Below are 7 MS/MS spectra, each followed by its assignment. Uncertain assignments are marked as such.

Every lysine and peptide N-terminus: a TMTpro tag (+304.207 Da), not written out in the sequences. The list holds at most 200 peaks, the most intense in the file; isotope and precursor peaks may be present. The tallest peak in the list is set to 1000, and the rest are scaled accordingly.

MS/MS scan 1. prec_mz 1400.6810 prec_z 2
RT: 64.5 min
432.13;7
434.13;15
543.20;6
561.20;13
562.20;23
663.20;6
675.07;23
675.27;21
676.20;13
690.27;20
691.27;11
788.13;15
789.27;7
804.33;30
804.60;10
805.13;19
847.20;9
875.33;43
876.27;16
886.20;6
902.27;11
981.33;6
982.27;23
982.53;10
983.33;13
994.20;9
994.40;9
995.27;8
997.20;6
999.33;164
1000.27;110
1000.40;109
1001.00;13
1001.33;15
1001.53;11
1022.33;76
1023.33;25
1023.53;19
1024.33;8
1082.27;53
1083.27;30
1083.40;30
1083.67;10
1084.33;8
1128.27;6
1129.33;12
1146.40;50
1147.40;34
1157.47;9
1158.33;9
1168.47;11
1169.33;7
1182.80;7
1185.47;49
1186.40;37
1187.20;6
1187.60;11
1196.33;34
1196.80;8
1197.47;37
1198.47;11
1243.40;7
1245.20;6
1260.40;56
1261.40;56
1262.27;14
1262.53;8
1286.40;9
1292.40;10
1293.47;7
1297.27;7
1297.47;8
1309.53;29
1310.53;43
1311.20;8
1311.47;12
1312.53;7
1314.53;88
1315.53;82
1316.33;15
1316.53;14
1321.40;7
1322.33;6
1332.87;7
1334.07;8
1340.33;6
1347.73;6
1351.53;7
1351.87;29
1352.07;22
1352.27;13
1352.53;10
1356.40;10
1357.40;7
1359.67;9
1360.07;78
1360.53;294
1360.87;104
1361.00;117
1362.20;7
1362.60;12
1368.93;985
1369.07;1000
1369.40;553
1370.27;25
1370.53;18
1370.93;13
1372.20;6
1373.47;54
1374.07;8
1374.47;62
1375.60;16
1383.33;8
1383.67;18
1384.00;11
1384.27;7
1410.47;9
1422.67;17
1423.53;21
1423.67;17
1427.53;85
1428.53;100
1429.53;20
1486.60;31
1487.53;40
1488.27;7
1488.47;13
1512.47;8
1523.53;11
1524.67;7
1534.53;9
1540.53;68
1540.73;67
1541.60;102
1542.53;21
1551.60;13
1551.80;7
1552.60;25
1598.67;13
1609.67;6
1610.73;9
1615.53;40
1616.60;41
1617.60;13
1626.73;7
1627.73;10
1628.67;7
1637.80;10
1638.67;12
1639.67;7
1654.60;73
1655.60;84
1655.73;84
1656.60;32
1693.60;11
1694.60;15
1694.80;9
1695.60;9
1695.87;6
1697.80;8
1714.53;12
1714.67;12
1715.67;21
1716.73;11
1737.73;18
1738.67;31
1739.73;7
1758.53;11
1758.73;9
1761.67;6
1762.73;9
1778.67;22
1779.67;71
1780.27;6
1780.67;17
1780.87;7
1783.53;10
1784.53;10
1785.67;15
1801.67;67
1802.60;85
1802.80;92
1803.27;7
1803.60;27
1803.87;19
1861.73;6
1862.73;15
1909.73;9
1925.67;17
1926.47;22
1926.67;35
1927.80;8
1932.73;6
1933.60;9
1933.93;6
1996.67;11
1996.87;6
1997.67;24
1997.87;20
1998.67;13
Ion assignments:
- 675.07: y5
- 999.33: y8 +PNL
- 1146.40: y9 +M(ox)
- 1260.40: y10 +N
- 1373.47: y11 +L
- 1486.60: y12 +I
- 1615.53: y13 +E
- 1778.67: y14 +Y
- 562.20: b2 +EQ
- 690.27: b3 +Q
- 804.33: b4 +N
- 875.33: b5 +A
- 1022.33: b6 +F
- 1185.47: b7 +Y
- 1314.53: b8 +E
- 1427.53: b9 +I
- 1540.53: b10 +L
- 1654.60: b11 +N
- 1801.67: b12 +M(ox)
- 982.27: y8-NH3
- 691.27: b3+i
- 876.27: b5+i
- 1000.27: y8+i
- 1023.33: b6+i
- 1147.40: y9+i
- 1186.40: b7+i
- 1261.40: y10+i
- 1315.53: b8+i
- 1616.60: y13+i
- 1655.60: b11+i
- 1802.60: b12+i
Putative peptide: EQQNAFYEILNM(ox)PNLNEEQR (fairly high)
Chemical formula: C114[13C]7H187N31[15N]2O41S

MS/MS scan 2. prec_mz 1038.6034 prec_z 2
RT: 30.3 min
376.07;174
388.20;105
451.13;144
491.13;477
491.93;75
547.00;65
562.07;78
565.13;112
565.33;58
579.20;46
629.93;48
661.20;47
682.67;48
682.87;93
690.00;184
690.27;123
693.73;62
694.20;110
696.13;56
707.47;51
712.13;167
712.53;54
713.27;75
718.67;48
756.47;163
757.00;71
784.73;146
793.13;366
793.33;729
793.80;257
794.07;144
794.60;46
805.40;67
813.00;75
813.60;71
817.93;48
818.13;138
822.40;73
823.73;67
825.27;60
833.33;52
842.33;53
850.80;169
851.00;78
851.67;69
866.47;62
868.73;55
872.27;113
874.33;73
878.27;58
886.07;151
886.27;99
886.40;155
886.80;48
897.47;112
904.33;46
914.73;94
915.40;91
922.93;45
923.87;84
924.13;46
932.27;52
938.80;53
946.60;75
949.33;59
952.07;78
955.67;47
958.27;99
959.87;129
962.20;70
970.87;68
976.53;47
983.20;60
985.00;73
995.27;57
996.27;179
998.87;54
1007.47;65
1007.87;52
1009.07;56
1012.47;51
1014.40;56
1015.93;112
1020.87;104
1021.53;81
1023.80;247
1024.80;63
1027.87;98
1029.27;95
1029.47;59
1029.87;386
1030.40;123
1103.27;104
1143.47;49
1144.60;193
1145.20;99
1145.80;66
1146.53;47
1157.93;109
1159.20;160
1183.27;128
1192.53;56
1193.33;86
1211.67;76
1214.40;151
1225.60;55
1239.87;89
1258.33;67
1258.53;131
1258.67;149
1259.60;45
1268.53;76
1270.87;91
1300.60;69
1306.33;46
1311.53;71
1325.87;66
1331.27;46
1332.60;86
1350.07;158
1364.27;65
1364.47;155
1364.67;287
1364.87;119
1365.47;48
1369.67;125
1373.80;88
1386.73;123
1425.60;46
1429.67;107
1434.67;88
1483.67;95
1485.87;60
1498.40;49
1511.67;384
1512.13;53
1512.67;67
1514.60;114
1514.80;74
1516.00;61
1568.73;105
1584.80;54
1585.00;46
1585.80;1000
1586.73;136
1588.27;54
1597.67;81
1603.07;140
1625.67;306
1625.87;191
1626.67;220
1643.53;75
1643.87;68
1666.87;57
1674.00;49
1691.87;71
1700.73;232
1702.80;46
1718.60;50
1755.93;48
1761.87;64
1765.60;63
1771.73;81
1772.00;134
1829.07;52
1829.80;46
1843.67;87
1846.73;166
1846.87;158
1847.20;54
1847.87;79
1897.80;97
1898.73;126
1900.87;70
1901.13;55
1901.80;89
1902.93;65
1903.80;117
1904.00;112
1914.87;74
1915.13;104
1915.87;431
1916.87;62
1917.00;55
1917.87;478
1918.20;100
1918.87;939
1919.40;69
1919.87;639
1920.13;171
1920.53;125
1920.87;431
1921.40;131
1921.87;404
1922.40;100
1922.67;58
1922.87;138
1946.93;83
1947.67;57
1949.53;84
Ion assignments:
- 451.13: y1 +K
- 565.13: y2 +N
- 1144.60: y4 +KF
- 1258.67: y5 +N
- 1386.73: y6 +Q
- 1514.60: y7 +Q
- 1585.80: y8 +A
- 793.33: y8^2
- 1700.73: y9 +D
- 850.80: y9^2
- 376.07: b1 +A
- 491.13: b2 +D
- 690.27: b4 +AQ
- 932.27: b6 +QN
- 1364.67: b7 +K
- 1511.67: b8 +F
- 756.47: b8^2
- 1625.67: b9 +N
- 1369.67: y6-NH3
- 1568.73: y8-NH3
- 915.40: b6-NH3
- 904.33: a6
- 1483.67: a8
- 694.20: y3-H2O or y6^2
- 1029.87: precursor-H2O^2
- 1259.60: y5+i
- 1586.73: y8+i
Putative peptide: ADAQQNKFNK (high)
Chemical formula: C73[13C]21H153N19[15N]6O26

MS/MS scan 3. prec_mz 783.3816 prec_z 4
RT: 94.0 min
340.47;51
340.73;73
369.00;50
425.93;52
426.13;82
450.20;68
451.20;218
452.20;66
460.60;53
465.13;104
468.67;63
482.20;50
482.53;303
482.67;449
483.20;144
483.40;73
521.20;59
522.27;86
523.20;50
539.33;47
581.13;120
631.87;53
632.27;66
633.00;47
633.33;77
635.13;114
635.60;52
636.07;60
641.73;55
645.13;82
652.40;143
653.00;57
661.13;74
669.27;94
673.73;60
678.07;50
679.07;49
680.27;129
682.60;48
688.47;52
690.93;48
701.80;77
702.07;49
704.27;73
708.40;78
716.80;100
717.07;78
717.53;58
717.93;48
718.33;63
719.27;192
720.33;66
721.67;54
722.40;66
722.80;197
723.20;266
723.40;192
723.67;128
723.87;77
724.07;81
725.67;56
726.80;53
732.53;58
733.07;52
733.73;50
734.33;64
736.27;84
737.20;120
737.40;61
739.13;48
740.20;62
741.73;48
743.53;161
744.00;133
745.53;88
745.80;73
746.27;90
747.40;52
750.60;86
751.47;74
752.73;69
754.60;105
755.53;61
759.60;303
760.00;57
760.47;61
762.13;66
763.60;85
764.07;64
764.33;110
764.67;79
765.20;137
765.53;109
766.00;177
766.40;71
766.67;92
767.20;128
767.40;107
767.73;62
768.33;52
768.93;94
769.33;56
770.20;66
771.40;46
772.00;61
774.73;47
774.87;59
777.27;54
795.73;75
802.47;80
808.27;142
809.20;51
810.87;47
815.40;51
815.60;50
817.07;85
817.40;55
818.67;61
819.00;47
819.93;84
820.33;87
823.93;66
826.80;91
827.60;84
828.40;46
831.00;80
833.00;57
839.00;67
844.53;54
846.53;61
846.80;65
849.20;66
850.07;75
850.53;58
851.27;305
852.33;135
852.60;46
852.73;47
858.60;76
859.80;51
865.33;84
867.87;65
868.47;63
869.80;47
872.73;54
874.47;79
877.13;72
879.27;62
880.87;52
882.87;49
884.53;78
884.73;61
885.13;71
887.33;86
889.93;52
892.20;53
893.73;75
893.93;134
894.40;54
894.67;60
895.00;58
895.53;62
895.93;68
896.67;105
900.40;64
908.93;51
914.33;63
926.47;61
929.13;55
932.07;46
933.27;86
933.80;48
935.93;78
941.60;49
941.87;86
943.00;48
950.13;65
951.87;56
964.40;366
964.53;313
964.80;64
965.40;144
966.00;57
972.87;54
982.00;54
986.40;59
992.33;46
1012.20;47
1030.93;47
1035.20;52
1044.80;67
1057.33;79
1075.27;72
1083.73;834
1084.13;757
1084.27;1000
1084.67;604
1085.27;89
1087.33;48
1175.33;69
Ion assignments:
- 521.20: y4
- 635.13: y5 +N
- 933.27: y15^2
- 1084.27: y18^2 +PFG
- 581.13: b2 +LY
- 680.27: b3 +V
- 737.20: b4 +G
- 851.27: b5 +N
- 964.40: b6 +I
- 482.67: b6^2
- 765.20: y6-NH3
- 719.27: b4-H2O
- 652.40: a3
- 720.33: b4-H2O+i
- 852.33: b5+i
Putative peptide: LYVGNIPFGITEEAM(ox)MDFFNAQM(ox)R (low); or LYVGNIPFGITEEAMM(ox)DFFNAQM(ox)R (very low)
Too few site-determining ions to place the modification firmly.

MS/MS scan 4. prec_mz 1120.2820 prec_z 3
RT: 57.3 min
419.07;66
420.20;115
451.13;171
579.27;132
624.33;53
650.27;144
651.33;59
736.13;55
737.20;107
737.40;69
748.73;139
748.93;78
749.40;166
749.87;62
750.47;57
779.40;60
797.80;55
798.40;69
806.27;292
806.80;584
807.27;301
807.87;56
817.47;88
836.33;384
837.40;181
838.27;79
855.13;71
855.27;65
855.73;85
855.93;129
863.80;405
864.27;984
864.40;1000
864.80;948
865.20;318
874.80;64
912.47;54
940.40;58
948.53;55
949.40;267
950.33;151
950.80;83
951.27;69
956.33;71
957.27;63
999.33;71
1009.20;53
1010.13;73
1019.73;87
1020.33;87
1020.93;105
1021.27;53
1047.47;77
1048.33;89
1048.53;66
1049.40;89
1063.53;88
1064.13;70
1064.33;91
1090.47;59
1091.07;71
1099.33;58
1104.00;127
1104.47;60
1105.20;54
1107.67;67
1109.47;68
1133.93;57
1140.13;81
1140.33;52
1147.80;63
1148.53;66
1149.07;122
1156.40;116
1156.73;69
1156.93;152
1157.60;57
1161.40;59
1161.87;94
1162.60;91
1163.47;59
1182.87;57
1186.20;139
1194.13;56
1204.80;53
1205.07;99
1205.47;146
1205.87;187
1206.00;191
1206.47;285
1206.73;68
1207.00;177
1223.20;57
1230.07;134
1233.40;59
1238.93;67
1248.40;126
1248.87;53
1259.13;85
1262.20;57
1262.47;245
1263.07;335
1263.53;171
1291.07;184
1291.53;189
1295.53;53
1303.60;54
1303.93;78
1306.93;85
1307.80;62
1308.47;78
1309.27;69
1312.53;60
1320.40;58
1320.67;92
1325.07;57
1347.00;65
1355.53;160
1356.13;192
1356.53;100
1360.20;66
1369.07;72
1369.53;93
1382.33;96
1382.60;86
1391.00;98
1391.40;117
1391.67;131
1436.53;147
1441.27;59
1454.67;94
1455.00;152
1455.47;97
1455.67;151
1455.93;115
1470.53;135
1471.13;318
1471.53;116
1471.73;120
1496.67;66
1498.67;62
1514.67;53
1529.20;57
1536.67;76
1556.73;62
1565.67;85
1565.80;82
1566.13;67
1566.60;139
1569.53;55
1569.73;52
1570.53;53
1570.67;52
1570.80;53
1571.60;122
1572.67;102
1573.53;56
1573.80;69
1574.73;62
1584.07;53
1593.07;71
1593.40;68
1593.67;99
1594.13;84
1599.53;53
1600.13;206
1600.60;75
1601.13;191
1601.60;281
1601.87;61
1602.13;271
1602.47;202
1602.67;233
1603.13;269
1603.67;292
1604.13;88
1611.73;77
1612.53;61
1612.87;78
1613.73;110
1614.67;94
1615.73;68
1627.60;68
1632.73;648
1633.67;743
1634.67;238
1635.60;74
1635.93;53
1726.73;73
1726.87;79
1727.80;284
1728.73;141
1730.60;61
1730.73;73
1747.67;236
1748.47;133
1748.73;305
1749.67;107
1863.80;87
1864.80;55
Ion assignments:
- 451.13: y1 +K
- 579.27: y2 +Q
- 650.27: y3 +A
- 779.40: y4 +E
- 836.33: y5 +G
- 949.40: y6 +L
- 1162.60: y8 +NV
- 1320.67: y10 +SA
- 1632.73: y13 +PSQ
- 1205.07: y17^2
- 1471.13: y22^2
- 864.40: b5
- 1611.73: b9
- 806.80: b9^2
- 1726.87: b10 +D
- 863.80: b10^2
- 1063.53: b14^2
- 1206.00: b17^2 +ANV
- 1262.20: b18^2 +L
- 1291.07: b19^2 +G
- 1454.67: b22^2 +EAQ
- 1047.47: b7-NH3
- 651.33: y3+i
- 837.40: y5+i
- 950.33: y6+i
- 1163.47: y8+i
- 1612.53: b9+i
- 1633.67: y13+i
Putative peptide: NGFIQSLKDDPSQSANVLGEAQK (high)
Chemical formula: C128[13C]21H243N33[15N]6O47

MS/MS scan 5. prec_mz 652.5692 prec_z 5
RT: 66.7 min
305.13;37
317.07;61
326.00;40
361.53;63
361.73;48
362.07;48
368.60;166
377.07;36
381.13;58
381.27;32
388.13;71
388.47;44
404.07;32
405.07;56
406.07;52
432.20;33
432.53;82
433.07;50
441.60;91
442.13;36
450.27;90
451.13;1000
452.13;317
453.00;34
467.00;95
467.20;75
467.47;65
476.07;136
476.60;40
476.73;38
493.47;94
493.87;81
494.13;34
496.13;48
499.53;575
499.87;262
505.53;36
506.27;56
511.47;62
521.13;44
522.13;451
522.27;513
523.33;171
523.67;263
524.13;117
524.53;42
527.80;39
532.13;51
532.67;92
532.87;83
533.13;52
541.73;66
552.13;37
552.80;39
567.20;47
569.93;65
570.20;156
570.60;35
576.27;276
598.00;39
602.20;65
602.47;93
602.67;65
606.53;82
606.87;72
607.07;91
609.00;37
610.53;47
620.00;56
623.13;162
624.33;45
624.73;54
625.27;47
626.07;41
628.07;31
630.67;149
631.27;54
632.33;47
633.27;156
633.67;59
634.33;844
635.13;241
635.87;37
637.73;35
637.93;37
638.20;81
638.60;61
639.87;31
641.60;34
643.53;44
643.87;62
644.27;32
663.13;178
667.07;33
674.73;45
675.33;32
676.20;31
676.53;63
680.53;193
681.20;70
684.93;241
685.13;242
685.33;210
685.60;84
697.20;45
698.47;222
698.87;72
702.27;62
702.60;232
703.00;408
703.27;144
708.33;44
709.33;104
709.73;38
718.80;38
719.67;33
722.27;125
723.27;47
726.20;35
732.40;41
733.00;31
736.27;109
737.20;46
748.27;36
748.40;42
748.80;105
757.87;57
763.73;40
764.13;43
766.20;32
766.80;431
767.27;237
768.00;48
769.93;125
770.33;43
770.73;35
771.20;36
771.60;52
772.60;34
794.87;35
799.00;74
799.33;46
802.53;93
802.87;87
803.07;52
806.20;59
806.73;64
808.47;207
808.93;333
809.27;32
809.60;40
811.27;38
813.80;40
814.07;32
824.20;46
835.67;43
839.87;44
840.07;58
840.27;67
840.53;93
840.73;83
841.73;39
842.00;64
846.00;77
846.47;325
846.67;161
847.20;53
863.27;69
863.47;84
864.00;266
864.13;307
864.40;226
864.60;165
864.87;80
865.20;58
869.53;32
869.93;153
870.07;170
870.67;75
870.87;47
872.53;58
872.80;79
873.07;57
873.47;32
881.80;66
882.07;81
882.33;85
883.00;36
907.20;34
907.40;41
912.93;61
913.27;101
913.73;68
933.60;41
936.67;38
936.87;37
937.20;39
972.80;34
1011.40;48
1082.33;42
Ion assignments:
- 451.13: y1 +K
- 522.27: y2 +A
- 722.27: y4 +AE
- 766.80: y12^2
- 882.07: y14^2 +DD
- 476.07: b2 +NG
- 623.13: b3 +F
- 736.27: b4 +I
- 864.40: b5 +Q
- 748.80: b8^2 +SLK
- 864.00: b10^2 +DD
- 452.13: y1+i
- 523.33: y2+i
- 723.27: y4+i
- 737.20: b4+i
Putative peptide: NGFIQSLKDDPSQSANLLAEAK (high)
Chemical formula: C125[13C]21H239N31[15N]6O45

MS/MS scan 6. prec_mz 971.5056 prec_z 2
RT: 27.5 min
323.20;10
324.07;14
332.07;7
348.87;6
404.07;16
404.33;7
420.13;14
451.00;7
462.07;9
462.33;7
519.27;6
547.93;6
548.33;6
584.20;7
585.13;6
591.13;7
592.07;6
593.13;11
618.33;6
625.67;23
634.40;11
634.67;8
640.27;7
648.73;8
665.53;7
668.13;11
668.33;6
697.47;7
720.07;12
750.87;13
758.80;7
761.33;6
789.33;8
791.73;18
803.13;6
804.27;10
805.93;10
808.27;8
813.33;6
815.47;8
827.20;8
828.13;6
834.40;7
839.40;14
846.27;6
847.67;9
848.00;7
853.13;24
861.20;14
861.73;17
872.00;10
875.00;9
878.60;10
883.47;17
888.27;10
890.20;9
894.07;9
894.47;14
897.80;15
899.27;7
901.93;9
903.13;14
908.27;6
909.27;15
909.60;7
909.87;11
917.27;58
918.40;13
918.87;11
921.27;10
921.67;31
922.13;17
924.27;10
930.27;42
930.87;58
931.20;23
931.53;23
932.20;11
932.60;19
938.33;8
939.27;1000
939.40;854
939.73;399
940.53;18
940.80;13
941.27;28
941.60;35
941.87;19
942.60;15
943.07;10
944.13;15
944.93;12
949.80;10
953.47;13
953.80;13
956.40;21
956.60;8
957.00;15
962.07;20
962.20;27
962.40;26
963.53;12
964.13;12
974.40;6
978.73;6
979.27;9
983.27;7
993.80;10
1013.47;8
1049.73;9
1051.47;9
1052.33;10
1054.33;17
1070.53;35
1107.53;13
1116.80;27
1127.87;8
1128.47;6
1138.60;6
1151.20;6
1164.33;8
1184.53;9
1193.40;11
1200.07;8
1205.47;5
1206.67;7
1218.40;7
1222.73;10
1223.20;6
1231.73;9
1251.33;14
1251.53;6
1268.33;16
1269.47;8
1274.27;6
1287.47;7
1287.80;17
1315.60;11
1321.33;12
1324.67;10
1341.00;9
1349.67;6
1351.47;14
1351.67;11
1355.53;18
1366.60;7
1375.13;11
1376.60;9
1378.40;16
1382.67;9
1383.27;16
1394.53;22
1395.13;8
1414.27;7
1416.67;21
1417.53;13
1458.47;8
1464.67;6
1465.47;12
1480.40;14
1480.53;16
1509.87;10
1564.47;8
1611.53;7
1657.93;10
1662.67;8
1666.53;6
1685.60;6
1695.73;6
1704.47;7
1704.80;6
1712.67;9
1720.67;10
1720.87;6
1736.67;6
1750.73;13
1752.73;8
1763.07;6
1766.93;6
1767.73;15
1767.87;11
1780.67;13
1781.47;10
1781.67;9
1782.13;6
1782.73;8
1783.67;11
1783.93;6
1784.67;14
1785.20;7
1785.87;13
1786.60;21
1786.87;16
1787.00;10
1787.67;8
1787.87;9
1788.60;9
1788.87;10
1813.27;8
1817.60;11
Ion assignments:
- 1070.53: y9
- 956.40: y8-NH3
- 941.60: a6
- 962.40: precursor-H2O^2
Putative peptide: VYTM(ox)GPPREELSSR (fairly high)
Chemical formula: C77[13C]7H137N21[15N]2O27S

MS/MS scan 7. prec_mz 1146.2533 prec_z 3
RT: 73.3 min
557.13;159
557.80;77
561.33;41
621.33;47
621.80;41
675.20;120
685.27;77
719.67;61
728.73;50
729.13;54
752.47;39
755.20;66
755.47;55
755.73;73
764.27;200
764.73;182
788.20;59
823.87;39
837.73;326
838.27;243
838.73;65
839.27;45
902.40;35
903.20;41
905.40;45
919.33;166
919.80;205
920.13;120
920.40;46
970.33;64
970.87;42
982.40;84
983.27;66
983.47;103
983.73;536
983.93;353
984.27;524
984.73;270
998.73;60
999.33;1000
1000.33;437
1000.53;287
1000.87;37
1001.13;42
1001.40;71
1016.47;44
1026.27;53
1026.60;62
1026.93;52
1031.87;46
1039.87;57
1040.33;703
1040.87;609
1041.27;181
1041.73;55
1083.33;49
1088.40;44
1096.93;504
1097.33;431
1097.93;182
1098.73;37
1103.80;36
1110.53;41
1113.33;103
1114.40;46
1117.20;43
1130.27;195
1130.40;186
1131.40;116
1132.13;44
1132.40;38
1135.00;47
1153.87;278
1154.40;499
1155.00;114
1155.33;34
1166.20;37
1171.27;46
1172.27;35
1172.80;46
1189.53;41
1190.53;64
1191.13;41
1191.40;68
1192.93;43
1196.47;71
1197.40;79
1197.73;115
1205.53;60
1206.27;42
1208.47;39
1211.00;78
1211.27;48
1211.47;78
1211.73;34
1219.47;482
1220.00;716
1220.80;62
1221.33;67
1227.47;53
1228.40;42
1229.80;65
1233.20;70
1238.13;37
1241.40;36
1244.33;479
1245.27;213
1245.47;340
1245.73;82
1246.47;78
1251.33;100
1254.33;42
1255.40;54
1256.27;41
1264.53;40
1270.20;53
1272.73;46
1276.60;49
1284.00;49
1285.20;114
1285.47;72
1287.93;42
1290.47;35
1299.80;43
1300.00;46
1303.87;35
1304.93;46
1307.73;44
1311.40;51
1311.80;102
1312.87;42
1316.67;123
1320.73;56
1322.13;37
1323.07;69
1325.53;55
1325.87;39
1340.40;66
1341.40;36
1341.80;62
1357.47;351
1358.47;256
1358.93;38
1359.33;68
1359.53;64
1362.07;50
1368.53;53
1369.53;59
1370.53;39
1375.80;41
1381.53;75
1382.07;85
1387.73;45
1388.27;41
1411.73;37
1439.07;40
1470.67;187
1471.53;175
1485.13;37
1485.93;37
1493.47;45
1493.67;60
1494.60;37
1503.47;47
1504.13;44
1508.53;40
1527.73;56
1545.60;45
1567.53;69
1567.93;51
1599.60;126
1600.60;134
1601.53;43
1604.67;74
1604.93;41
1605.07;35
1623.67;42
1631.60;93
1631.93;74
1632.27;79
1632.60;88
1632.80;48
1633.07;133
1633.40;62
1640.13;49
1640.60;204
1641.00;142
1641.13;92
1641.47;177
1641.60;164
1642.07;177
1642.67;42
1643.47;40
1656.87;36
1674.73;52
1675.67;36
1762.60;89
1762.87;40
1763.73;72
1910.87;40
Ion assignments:
- 675.20: y5
- 788.20: y6 +L
- 999.33: y8 +PN
- 1130.27: y9 +M
- 1244.33: y10 +N
- 1357.47: y11 +L
- 1470.67: y12 +I
- 1599.60: y13 +E
- 1762.60: y14 +Y
- 557.13: b4^2
- 1369.53: b6 +QQ
- 1527.73: b8 +SA
- 764.27: b8^2
- 1674.73: b9 +F
- 837.73: b9^2
- 919.80: b10^2 +Y
- 983.73: b11^2 +E
- 1040.33: b12^2 +I
- 1096.93: b13^2 +L
- 1154.40: b14^2 +N
- 1219.47: b15^2 +M
- 1382.07: b18^2 +PNL
- 1631.60: b22^2
- 1113.33: y9-NH3 or b4
- 1000.33: y8+i
- 1245.27: y10+i
- 1358.47: y11+i
- 1370.53: b6+i
- 1471.53: y12+i
- 1600.60: y13+i
- 1675.67: b9+i
Putative peptide: FNKDQQSAFYEILNMPNLNEEQR (high)
Chemical formula: C139[13C]14H236N36[15N]4O47S

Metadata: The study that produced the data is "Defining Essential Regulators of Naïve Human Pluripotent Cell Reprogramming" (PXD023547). Organism: Homo sapiens. The study identifies regulators of human primed-to-naïve pluripotent stem cell reprogramming using a genome-wide CRISPR screen. The mass spectrometry part uses qPLEX-RIME to compare chromatin-bound interactors of the PRC1.3 subunit PCGF3 in primed cells, primed cells after 48 hours in 5i/L/A reprogramming medium, naïve cells and primed cells lacking PCGF3/5, multiplexed with TMT 16-plex. Sample conditions: material: pluripotent stem cell chromatin; extract: anti-PCGF3+5 chromatin immunoprecipitation (RIME). Digestion of the proteins employed trypsin. How were the spectra acquired? On Orbitrap Fusion Lumos, using CID. Expect fragment mass errors of up to 0.5 m/z.